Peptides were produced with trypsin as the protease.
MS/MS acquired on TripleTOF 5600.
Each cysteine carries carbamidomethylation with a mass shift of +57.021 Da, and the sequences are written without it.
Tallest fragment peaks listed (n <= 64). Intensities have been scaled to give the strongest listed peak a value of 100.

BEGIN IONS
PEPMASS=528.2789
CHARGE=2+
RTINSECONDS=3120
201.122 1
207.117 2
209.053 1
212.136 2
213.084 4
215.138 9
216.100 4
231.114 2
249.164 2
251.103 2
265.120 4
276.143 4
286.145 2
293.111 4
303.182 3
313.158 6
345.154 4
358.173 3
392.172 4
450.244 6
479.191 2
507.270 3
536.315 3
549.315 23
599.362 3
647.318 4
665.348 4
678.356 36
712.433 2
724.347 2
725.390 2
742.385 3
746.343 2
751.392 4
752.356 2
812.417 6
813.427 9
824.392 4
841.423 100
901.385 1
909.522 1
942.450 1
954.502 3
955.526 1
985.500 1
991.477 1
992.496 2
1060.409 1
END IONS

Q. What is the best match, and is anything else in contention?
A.
1) TLYEVFQR 0.99

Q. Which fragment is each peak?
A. 841.423: y6; 678.356: y5; 549.315: y4; 215.138: b2; 450.244: y3; 265.120: internal-YE-CO; 293.111: internal-YE; 824.392: y6-NH3; 303.182: y2; 954.502: y7